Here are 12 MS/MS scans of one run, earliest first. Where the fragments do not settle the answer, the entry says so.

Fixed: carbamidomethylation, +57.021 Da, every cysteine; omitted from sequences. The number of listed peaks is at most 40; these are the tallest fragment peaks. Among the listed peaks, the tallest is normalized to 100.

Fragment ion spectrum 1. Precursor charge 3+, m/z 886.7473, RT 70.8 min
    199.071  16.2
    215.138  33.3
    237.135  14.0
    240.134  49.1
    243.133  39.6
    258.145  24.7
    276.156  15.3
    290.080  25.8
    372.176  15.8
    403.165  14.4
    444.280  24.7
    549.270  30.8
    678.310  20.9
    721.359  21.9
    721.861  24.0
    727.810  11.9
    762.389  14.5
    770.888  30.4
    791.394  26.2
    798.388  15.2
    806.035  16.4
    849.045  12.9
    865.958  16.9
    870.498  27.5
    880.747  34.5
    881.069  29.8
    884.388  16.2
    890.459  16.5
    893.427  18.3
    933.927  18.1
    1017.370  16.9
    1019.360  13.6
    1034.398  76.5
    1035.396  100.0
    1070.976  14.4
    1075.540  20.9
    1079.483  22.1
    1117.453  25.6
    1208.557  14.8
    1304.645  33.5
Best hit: IEEKEEDEDVHTQNAVIECLEK picked at isotope +1 [99%]
Matched intensity: 56%; Bond coverage: 13 of 21; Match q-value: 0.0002
Identified fragments:
    199.071  16.2 (?)
    215.138  33.3 (a2)
    237.135  14.0 (internal VH)
    240.134  49.1 (?)
    243.133  39.6 (b2)
    258.145  24.7 (y2-18)
    276.156  15.3 (y2)
    290.080  25.8 (internal EC)
    372.176  15.8 (b3)
    403.165  14.4 (internal IEC)
    444.280  24.7 (?)
    549.270  30.8 (y4)
    678.310  20.9 (y5)
    721.359  21.9 (y12^2+)
    721.861  24.0 (y12^2+ iso1)
    727.810  11.9 (b12^2+)
    762.389  14.5 (y13-17^2+)
    770.888  30.4 (y13^2+)
    791.394  26.2 (y6)
    798.388  15.2 (?)
    806.035  16.4 (?)
    849.045  12.9 (?)
    865.958  16.9 (?)
    870.498  27.5 (?)
    880.747  34.5 (prec-17^3+)
    881.069  29.8 (?)
    884.388  16.2 (b15^2+)
    890.459  16.5 (y7)
    893.427  18.3 (?)
    933.927  18.1 (b16^2+)
    1017.370  16.9 (?)
    1019.360  13.6 (?)
    1034.398  76.5 (?)
    1035.396  100.0 (?)
    1070.976  14.4 (y18-17^2+)
    1075.540  20.9 (y9)
    1079.483  22.1 (y18^2+)
    1117.453  25.6 (b9)
    1208.557  14.8 (?)
    1304.645  33.5 (y11)

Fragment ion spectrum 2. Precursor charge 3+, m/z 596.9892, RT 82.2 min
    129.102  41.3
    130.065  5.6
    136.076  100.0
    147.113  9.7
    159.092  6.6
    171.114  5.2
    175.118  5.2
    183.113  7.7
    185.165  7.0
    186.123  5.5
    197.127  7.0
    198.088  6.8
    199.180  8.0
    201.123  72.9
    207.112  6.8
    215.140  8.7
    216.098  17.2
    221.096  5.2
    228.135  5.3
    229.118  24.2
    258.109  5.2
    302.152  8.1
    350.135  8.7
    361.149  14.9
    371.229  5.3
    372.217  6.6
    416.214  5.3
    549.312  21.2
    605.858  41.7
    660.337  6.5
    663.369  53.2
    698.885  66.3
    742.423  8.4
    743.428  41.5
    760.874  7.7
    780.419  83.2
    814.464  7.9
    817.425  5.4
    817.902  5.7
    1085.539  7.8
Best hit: DLYADLAQRPSAQAIR picked at isotope +1 [90%]
Matched intensity: 69%; Bond coverage: 7 of 15; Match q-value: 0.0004
Identified fragments:
    129.102  41.3 (?)
    130.065  5.6 (?)
    136.076  100.0 (imm(Y))
    147.113  9.7 (?)
    159.092  6.6 (?)
    171.114  5.2 (?)
    175.118  5.2 (y1)
    183.113  7.7 (?)
    185.165  7.0 (?)
    186.123  5.5 (?)
    197.127  7.0 (?)
    198.088  6.8 (?)
    199.180  8.0 (?)
    201.123  72.9 (a2)
    207.112  6.8 (?)
    215.140  8.7 (?)
    216.098  17.2 (?)
    221.096  5.2 (?)
    228.135  5.3 (?)
    229.118  24.2 (b2)
    258.109  5.2 (?)
    302.152  8.1 (?)
    350.135  8.7 (internal YAD)
    361.149  14.9 (?)
    371.229  5.3 (?)
    372.217  6.6 (?)
    416.214  5.3 (?)
    549.312  21.2 (y10^2+)
    605.858  41.7 (y11^2+)
    660.337  6.5 (?)
    663.369  53.2 (y12^2+)
    698.885  66.3 (y13^2+)
    742.423  8.4 (y7)
    743.428  41.5 (y7 iso1)
    760.874  7.7 (?)
    780.419  83.2 (y14^2+)
    814.464  7.9 (?)
    817.425  5.4 (?)
    817.902  5.7 (?)
    1085.539  7.8 (?)

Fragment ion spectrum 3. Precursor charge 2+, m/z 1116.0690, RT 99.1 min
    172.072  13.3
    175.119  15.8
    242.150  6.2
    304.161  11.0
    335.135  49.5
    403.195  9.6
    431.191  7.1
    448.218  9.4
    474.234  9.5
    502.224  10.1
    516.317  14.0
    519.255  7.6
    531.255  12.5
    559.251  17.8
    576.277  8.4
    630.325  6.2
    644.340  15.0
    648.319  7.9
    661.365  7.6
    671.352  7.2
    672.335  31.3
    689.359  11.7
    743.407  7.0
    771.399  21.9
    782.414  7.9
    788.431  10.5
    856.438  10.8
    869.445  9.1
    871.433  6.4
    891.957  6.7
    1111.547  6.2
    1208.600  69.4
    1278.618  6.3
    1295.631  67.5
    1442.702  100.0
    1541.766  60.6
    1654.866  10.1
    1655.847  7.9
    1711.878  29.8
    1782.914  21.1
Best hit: GNYLAGLVFSPNQSHELVER picked at isotope +1 [99%]
Matched intensity: 86%; Bond coverage: 15 of 19; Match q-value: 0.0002
Identified fragments:
    172.072  13.3 (b2)
    175.119  15.8 (y1)
    242.150  6.2 (internal LAG)
    304.161  11.0 (y2)
    335.135  49.5 (b3)
    403.195  9.6 (?)
    431.191  7.1 (b4-17)
    448.218  9.4 (b4)
    474.234  9.5 (?)
    502.224  10.1 (b5-17)
    516.317  14.0 (y4)
    519.255  7.6 (b5)
    531.255  12.5 (?)
    559.251  17.8 (b6-17)
    576.277  8.4 (b6)
    630.325  6.2 (?)
    644.340  15.0 (?)
    648.319  7.9 (y11^2+)
    661.365  7.6 (a7)
    671.352  7.2 (b7-18)
    672.335  31.3 (b7-17)
    689.359  11.7 (b7)
    743.407  7.0 (?)
    771.399  21.9 (?)
    782.414  7.9 (y6)
    788.431  10.5 (b8)
    856.438  10.8 (y15^2+)
    869.445  9.1 (y7)
    871.433  6.4 (?)
    891.957  6.7 (y16^2+)
    1111.547  6.2 (y9)
    1208.600  69.4 (y10)
    1278.618  6.3 (?)
    1295.631  67.5 (y11)
    1442.702  100.0 (y12)
    1541.766  60.6 (y13)
    1654.866  10.1 (y14)
    1655.847  7.9 (?)
    1711.878  29.8 (y15)
    1782.914  21.1 (y16)

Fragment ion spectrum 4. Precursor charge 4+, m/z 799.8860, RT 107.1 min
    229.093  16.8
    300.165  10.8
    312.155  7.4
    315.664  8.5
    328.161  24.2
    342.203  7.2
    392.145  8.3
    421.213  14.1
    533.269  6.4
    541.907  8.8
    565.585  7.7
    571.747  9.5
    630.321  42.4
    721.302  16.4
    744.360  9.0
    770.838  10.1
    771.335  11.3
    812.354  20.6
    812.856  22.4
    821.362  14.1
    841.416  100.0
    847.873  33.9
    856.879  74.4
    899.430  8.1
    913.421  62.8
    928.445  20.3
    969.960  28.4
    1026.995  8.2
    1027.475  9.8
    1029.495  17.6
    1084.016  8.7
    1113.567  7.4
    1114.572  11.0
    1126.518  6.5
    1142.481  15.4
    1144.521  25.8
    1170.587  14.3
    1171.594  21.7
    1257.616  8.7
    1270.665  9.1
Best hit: FDDGDRIAHDPSDVTAIILDTSPNPGSVDR picked at isotope +1 [99%]
Matched intensity: 77%; Bond coverage: 14 of 29; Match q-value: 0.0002
Identified fragments:
    229.093  16.8 (?)
    300.165  10.8 (?)
    312.155  7.4 (?)
    315.664  8.5 (y6^2+)
    328.161  24.2 (?)
    342.203  7.2 (internal ILD)
    392.145  8.3 (?)
    421.213  14.1 (y8^2+)
    533.269  6.4 (y5)
    541.907  8.8 (?)
    565.585  7.7 (?)
    571.747  9.5 (b10^2+)
    630.321  42.4 (y6)
    721.302  16.4 (b13^2+)
    744.360  9.0 (y7)
    770.838  10.1 (b14^2+)
    771.335  11.3 (b14^2+ iso1)
    812.354  20.6 (b15-18^2+)
    812.856  22.4 (b15-17^2+)
    821.362  14.1 (b15^2+)
    841.416  100.0 (y8)
    847.873  33.9 (b16-18^2+)
    856.879  74.4 (b16^2+)
    899.430  8.1 (?)
    913.421  62.8 (b17^2+)
    928.445  20.3 (y9)
    969.960  28.4 (b18^2+)
    1026.995  8.2 (?)
    1027.475  9.8 (?)
    1029.495  17.6 (y10)
    1084.016  8.7 (b20^2+)
    1113.567  7.4 (?)
    1114.572  11.0 (?)
    1126.518  6.5 (y11-18)
    1142.481  15.4 (b10)
    1144.521  25.8 (y11)
    1170.587  14.3 (?)
    1171.594  21.7 (?)
    1257.616  8.7 (y12)
    1270.665  9.1 (?)

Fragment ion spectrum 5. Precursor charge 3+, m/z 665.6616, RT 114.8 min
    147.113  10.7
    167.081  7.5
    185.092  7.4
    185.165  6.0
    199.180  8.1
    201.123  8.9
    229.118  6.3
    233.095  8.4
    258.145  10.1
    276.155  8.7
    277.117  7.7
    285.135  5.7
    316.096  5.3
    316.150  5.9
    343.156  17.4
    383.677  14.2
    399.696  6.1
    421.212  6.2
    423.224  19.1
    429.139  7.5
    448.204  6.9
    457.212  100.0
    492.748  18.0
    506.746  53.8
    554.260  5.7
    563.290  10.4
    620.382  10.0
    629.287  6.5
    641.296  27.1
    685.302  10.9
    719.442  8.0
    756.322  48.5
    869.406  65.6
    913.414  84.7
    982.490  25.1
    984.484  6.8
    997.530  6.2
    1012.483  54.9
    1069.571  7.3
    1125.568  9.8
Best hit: FHREDLDVILDSMFEK picked at isotope +1 [99%]
Matched intensity: 83%; Bond coverage: 12 of 15; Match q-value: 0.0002
Identified fragments:
    147.113  10.7 (y1)
    167.081  7.5 (?)
    185.092  7.4 (?)
    185.165  6.0 (?)
    199.180  8.1 (?)
    201.123  8.9 (internal DL-28)
    229.118  6.3 (internal DL)
    233.095  8.4 (?)
    258.145  10.1 (y2-18)
    276.155  8.7 (y2)
    277.117  7.7 (internal FE)
    285.135  5.7 (b2)
    316.096  5.3 (?)
    316.150  5.9 (internal LDS)
    343.156  17.4 (b5^2+)
    383.677  14.2 (?)
    399.696  6.1 (b6^2+)
    421.212  6.2 (?)
    423.224  19.1 (y3)
    429.139  7.5 (?)
    448.204  6.9 (b7-18^2+)
    457.212  100.0 (b7^2+)
    492.748  18.0 (?)
    506.746  53.8 (b8^2+)
    554.260  5.7 (y4)
    563.290  10.4 (b9^2+)
    620.382  10.0 (?)
    629.287  6.5 (?)
    641.296  27.1 (y5)
    685.302  10.9 (b5)
    719.442  8.0 (?)
    756.322  48.5 (y6)
    869.406  65.6 (y7)
    913.414  84.7 (b7)
    982.490  25.1 (y8)
    984.484  6.8 (a8)
    997.530  6.2 (?)
    1012.483  54.9 (b8)
    1069.571  7.3 (?)
    1125.568  9.8 (b9)

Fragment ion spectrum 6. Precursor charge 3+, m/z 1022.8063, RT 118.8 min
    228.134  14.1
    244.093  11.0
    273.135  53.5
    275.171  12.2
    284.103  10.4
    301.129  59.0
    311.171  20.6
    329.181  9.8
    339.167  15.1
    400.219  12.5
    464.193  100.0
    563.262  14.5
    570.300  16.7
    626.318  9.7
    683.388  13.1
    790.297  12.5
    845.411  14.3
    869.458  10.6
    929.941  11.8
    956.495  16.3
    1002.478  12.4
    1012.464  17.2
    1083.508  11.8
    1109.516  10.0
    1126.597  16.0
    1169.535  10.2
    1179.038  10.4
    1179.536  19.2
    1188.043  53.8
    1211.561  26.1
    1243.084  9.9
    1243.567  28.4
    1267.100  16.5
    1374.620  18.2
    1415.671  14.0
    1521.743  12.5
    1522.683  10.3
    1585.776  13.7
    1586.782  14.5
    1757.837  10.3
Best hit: NWYVQPSCATTGDGLCEGLSWLTANHK picked at isotope +1 [98%]
Matched intensity: 69%; Bond coverage: 13 of 26; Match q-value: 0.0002
Identified fragments:
    228.134  14.1 (internal VQ)
    244.093  11.0 (?)
    273.135  53.5 (a2)
    275.171  12.2 (?)
    284.103  10.4 (b2-17)
    301.129  59.0 (b2)
    311.171  20.6 (?)
    329.181  9.8 (?)
    339.167  15.1 (?)
    400.219  12.5 (internal LTAN)
    464.193  100.0 (b3)
    563.262  14.5 (b4)
    570.300  16.7 (y5)
    626.318  9.7 (?)
    683.388  13.1 (y6)
    790.297  12.5 (?)
    845.411  14.3 (?)
    869.458  10.6 (y7)
    929.941  11.8 (y17^2+)
    956.495  16.3 (y8)
    1002.478  12.4 (?)
    1012.464  17.2 (?)
    1083.508  11.8 (?)
    1109.516  10.0 (?)
    1126.597  16.0 (y10)
    1169.535  10.2 (?)
    1179.038  10.4 (y22-18^2+)
    1179.536  19.2 (y22-17^2+)
    1188.043  53.8 (y22^2+)
    1211.561  26.1 (?)
    1243.084  9.9 (?)
    1243.567  28.4 (y23-17^2+)
    1267.100  16.5 (?)
    1374.620  18.2 (y25-17^2+)
    1415.671  14.0 (y12)
    1521.743  12.5 (?)
    1522.683  10.3 (?)
    1585.776  13.7 (y14)
    1586.782  14.5 (y14 iso1)
    1757.837  10.3 (y16)

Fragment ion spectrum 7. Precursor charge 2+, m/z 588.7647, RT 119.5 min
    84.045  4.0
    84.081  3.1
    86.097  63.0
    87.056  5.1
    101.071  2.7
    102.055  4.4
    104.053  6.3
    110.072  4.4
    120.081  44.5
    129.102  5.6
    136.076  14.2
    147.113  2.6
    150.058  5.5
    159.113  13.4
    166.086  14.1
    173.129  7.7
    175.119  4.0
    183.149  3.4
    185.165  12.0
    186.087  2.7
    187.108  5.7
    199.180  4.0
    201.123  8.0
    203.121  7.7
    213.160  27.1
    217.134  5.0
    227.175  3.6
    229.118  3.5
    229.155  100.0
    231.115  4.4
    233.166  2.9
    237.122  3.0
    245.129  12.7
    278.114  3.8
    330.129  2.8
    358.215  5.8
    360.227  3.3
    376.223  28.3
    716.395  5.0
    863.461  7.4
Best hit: SVEEAFYNAF [35%]
Identified fragments:
    84.045  4.0 (imm(E-18))
    84.081  3.1 (?)
    86.097  63.0 (?)
    87.056  5.1 (imm(N))
    101.071  2.7 (?)
    102.055  4.4 (imm(E))
    104.053  6.3 (?)
    110.072  4.4 (?)
    120.081  44.5 (imm(F))
    129.102  5.6 (?)
    136.076  14.2 (imm(Y))
    147.113  2.6 (?)
    150.058  5.5 (?)
    159.113  13.4 (a2)
    166.086  14.1 (y1)
    173.129  7.7 (?)
    175.119  4.0 (?)
    183.149  3.4 (?)
    185.165  12.0 (?)
    186.087  2.7 (?)
    187.108  5.7 (b2)
    199.180  4.0 (?)
    201.123  8.0 (?)
    203.121  7.7 (?)
    213.160  27.1 (?)
    217.134  5.0 (?)
    227.175  3.6 (?)
    229.118  3.5 (?)
    229.155  100.0 (?)
    231.115  4.4 (?)
    233.166  2.9 (?)
    237.122  3.0 (y2)
    245.129  12.7 (?)
    278.114  3.8 (?)
    330.129  2.8 (internal EEA)
    358.215  5.8 (?)
    360.227  3.3 (?)
    376.223  28.3 (?)
    716.395  5.0 (?)
    863.461  7.4 (?)

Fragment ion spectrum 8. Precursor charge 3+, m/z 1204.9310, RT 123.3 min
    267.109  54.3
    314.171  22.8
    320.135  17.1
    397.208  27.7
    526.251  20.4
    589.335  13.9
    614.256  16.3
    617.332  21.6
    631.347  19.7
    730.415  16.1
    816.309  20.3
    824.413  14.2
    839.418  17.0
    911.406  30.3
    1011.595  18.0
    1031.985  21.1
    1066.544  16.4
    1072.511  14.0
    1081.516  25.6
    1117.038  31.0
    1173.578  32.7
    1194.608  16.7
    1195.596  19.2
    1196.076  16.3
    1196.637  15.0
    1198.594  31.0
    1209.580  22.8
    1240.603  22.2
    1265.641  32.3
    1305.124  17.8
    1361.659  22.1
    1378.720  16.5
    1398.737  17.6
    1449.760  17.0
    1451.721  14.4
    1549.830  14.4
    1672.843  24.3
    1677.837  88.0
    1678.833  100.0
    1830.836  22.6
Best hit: HEAFESDLAAHQDRVDQIVAIAQELNALEYSK picked at isotope +2 [90%]
Matched intensity: 50%; Bond coverage: 13 of 31; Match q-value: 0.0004
Identified fragments:
    267.109  54.3 (b2)
    314.171  22.8 (internal ALE)
    320.135  17.1 (b3-18)
    397.208  27.7 (y3)
    526.251  20.4 (y4)
    589.335  13.9 (?)
    614.256  16.3 (b5)
    617.332  21.6 (?)
    631.347  19.7 (?)
    730.415  16.1 (?)
    816.309  20.3 (b7)
    824.413  14.2 (y7)
    839.418  17.0 (?)
    911.406  30.3 (b16^2+)
    1011.595  18.0 (?)
    1031.985  21.1 (b18^2+)
    1066.544  16.4 (y9)
    1072.511  14.0 (b19-18^2+)
    1081.516  25.6 (b19^2+)
    1117.038  31.0 (b20^2+)
    1173.578  32.7 (b21^2+)
    1194.608  16.7 (y10)
    1195.596  19.2 (?)
    1196.076  16.3 (?)
    1196.637  15.0 (?)
    1198.594  31.0 (prec-17^3+)
    1209.580  22.8 (?)
    1240.603  22.2 (?)
    1265.641  32.3 (y11)
    1305.124  17.8 (?)
    1361.659  22.1 (?)
    1378.720  16.5 (y12)
    1398.737  17.6 (?)
    1449.760  17.0 (y13)
    1451.721  14.4 (?)
    1549.830  14.4 (?)
    1672.843  24.3 (y30^2+)
    1677.837  88.0 (?)
    1678.833  100.0 (?)
    1830.836  22.6 (?)

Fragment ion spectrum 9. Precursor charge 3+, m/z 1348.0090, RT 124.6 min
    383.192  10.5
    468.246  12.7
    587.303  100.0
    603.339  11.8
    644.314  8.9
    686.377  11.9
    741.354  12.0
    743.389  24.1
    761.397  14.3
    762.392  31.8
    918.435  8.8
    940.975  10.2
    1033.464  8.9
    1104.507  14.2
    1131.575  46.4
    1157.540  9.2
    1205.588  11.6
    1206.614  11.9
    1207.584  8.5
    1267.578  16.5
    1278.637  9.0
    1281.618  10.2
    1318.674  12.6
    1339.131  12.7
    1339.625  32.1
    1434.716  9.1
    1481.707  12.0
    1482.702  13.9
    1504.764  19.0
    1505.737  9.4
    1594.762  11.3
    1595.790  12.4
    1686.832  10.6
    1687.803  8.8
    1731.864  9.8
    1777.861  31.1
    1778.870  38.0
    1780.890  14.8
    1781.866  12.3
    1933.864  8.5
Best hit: VVICGGGN(deam)GAHALAGVASADPGIDVSVLTLYADEADRWNK picked at isotope +2 [65%] or VVICGGGNGAHALAGVASADPGIDVSVLTLYADEADRWNK picked at isotope +3 [25%]
Identified fragments under the best match:
    383.192  10.5 (internal DPGI)
    468.246  12.7 (?)
    587.303  100.0 (?)
    603.339  11.8 (y4)
    644.314  8.9 (?)
    686.377  11.9 (?)
    741.354  12.0 (y12^2+)
    743.389  24.1 (?)
    761.397  14.3 (?)
    762.392  31.8 (?)
    918.435  8.8 (y7)
    940.975  10.2 (?)
    1033.464  8.9 (y8)
    1104.507  14.2 (y9)
    1131.575  46.4 (y20^2+)
    1157.540  9.2 (?)
    1205.588  11.6 (?)
    1206.614  11.9 (?)
    1207.584  8.5 (b13)
    1267.578  16.5 (y10)
    1278.637  9.0 (b14)
    1281.618  10.2 (?)
    1318.674  12.6 (?)
    1339.131  12.7 (?)
    1339.625  32.1 (?)
    1434.716  9.1 (b16)
    1481.707  12.0 (y12)
    1482.702  13.9 (y12 iso1)
    1504.764  19.0 (?)
    1505.737  9.4 (b17)
    1594.762  11.3 (y13)
    1595.790  12.4 (?)
    1686.832  10.6 (?)
    1687.803  8.8 (?)
    1731.864  9.8 (?)
    1777.861  31.1 (?)
    1778.870  38.0 (b20)
    1780.890  14.8 (y15)
    1781.866  12.3 (?)
    1933.864  8.5 (?)

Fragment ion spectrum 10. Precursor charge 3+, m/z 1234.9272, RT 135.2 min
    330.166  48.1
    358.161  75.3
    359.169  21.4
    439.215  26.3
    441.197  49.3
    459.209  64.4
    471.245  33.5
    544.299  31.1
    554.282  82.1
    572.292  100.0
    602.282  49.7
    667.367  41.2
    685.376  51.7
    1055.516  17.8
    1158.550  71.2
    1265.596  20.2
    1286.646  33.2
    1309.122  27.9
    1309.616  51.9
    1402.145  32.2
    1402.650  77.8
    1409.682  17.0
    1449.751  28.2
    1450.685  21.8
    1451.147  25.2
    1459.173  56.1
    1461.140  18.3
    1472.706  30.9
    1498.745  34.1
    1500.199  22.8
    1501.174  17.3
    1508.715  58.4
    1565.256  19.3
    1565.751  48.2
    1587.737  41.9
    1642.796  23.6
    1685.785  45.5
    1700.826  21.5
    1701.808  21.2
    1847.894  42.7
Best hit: TLDELIVNGESGTYDFVFIDADKPSQMIYYEK picked at isotope +2 [98%]
Matched intensity: 78%; Bond coverage: 16 of 31; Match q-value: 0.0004
Identified fragments:
    330.166  48.1 (b3)
    358.161  75.3 (internal LDE)
    359.169  21.4 (?)
    439.215  26.3 (y3)
    441.197  49.3 (b4-18)
    459.209  64.4 (b4)
    471.245  33.5 (internal LDEL)
    544.299  31.1 (a5)
    554.282  82.1 (b5-18)
    572.292  100.0 (b5)
    602.282  49.7 (y4)
    667.367  41.2 (b6-18)
    685.376  51.7 (b6)
    1055.516  17.8 (?)
    1158.550  71.2 (y9)
    1265.596  20.2 (y21^2+)
    1286.646  33.2 (y10)
    1309.122  27.9 (y22^2+)
    1309.616  51.9 (y22^2+ iso1)
    1402.145  32.2 (y24^2+)
    1402.650  77.8 (y24^2+ iso1)
    1409.682  17.0 (?)
    1449.751  28.2 (?)
    1450.685  21.8 (?)
    1451.147  25.2 (?)
    1459.173  56.1 (y25^2+)
    1461.140  18.3 (?)
    1472.706  30.9 (y12)
    1498.745  34.1 (?)
    1500.199  22.8 (y26-17^2+)
    1501.174  17.3 (?)
    1508.715  58.4 (?)
    1565.256  19.3 (y27^2+)
    1565.751  48.2 (y27^2+ iso1)
    1587.737  41.9 (y13)
    1642.796  23.6 (?)
    1685.785  45.5 (?)
    1700.826  21.5 (y14)
    1701.808  21.2 (?)
    1847.894  42.7 (y15)

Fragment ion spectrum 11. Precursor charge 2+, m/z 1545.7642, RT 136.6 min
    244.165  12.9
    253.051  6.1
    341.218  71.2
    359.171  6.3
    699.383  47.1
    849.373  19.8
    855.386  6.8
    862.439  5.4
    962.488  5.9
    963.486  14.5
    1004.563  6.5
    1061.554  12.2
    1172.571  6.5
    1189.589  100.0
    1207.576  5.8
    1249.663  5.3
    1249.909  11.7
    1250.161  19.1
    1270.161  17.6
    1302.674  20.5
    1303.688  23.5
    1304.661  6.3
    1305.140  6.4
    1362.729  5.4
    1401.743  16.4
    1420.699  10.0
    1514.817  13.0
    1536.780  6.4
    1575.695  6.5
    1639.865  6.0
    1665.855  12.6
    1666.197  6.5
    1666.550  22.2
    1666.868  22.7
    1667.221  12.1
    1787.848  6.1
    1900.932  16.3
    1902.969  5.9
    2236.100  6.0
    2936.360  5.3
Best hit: GPPETPFEGGTYNLDIVIPETYPFNPPK picked at isotope +1 [90%]
Matched intensity: 62%; Bond coverage: 11 of 27; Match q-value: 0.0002
Identified fragments:
    244.165  12.9 (y2)
    253.051  6.1 (?)
    341.218  71.2 (y3)
    359.171  6.3 (internal PFN)
    699.383  47.1 (y6)
    849.373  19.8 (?)
    855.386  6.8 (b8)
    862.439  5.4 (y7)
    962.488  5.9 (?)
    963.486  14.5 (y8)
    1004.563  6.5 (?)
    1061.554  12.2 (?)
    1172.571  6.5 (y10-17)
    1189.589  100.0 (y10)
    1207.576  5.8 (?)
    1249.663  5.3 (?)
    1249.909  11.7 (?)
    1250.161  19.1 (?)
    1270.161  17.6 (?)
    1302.674  20.5 (y11)
    1303.688  23.5 (y11 iso1)
    1304.661  6.3 (y23^2+)
    1305.140  6.4 (?)
    1362.729  5.4 (?)
    1401.743  16.4 (y12)
    1420.699  10.0 (?)
    1514.817  13.0 (y13)
    1536.780  6.4 (?)
    1575.695  6.5 (b15)
    1639.865  6.0 (?)
    1665.855  12.6 (?)
    1666.197  6.5 (?)
    1666.550  22.2 (?)
    1666.868  22.7 (?)
    1667.221  12.1 (?)
    1787.848  6.1 (b17)
    1900.932  16.3 (b18)
    1902.969  5.9 (?)
    2236.100  6.0 (?)
    2936.360  5.3 (?)

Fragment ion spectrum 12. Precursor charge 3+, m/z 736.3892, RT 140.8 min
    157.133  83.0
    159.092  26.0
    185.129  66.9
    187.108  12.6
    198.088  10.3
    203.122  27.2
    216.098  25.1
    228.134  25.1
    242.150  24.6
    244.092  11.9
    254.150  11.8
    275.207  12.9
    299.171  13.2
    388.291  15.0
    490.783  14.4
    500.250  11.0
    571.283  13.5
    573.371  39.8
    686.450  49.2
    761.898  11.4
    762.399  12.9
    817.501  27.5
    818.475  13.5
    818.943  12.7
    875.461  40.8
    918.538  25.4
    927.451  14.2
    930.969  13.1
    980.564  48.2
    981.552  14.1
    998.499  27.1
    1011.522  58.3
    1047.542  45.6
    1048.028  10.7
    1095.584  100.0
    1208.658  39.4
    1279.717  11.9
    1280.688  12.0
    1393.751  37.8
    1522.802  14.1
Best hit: IAGSQNLENAIDYMLNALKK picked at isotope +1 [99%]
Matched intensity: 79%; Bond coverage: 15 of 19; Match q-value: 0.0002
Identified fragments:
    157.133  83.0 (a2)
    159.092  26.0 (?)
    185.129  66.9 (b2)
    187.108  12.6 (?)
    198.088  10.3 (internal SQ-18)
    203.122  27.2 (?)
    216.098  25.1 (internal SQ)
    228.134  25.1 (internal NL)
    242.150  24.6 (b3)
    244.092  11.9 (internal EN)
    254.150  11.8 (?)
    275.207  12.9 (y2)
    299.171  13.2 (internal NAI)
    388.291  15.0 (y3)
    490.783  14.4 (y8^2+)
    500.250  11.0 (?)
    571.283  13.5 (b6)
    573.371  39.8 (y5)
    686.450  49.2 (y6)
    761.898  11.4 (y13^2+)
    762.399  12.9 (y13^2+ iso1)
    817.501  27.5 (y7)
    818.475  13.5 (?)
    818.943  12.7 (?)
    875.461  40.8 (y15^2+)
    918.538  25.4 (?)
    927.451  14.2 (b9)
    930.969  13.1 (y16-17^2+)
    980.564  48.2 (y8)
    981.552  14.1 (?)
    998.499  27.1 (b10)
    1011.522  58.3 (y18^2+)
    1047.542  45.6 (?)
    1048.028  10.7 (?)
    1095.584  100.0 (y9)
    1208.658  39.4 (y10)
    1279.717  11.9 (y11)
    1280.688  12.0 (?)
    1393.751  37.8 (y12)
    1522.802  14.1 (y13)

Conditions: The sample under study is from Nematostella vectensis. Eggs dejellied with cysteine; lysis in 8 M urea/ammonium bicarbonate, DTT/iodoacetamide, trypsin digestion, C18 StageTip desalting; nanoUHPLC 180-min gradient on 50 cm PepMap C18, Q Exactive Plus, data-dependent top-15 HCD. Digest: trypsin. The data were collected using HCD fragmentation.